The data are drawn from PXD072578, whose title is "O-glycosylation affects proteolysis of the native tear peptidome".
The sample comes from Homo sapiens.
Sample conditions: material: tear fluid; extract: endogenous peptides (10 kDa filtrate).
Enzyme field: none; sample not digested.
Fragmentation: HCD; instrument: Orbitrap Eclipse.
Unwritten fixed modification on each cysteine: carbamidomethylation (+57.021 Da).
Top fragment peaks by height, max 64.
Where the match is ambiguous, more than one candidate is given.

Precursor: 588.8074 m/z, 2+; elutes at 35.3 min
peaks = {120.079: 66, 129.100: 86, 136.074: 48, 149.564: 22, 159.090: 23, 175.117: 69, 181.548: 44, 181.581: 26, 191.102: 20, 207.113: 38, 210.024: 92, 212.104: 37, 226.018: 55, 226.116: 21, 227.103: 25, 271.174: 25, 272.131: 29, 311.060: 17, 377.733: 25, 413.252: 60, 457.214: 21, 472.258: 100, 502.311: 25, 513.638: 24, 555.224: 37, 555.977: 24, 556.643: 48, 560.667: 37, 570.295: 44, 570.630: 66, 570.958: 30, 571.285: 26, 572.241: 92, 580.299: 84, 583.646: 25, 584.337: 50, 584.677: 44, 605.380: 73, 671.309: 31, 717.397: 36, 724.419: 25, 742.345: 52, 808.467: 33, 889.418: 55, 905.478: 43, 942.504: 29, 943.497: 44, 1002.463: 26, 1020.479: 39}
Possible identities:
#1 RDGAGDVAFIR - very strong
Molecular formula: C50H81N17O16
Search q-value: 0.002
Protein: Lactotransferrin (LTF, P02788)
Residues: 219-229
Taxon: Homo sapiens
Residues the ladder does not order: R1-D2, G3-G5
Fragment assignments: 120.079 = immonium F, 175.117 = y1, 271.174 = y2-NH3, 272.131 = b2, 457.214 = b5, 555.224 = b6-NH3, 572.241 = b6, 580.299 = prec-NH3^2+, 605.380 = y5, 671.309 = b7, 742.345 = b8, 889.418 = b9, 905.478 = y9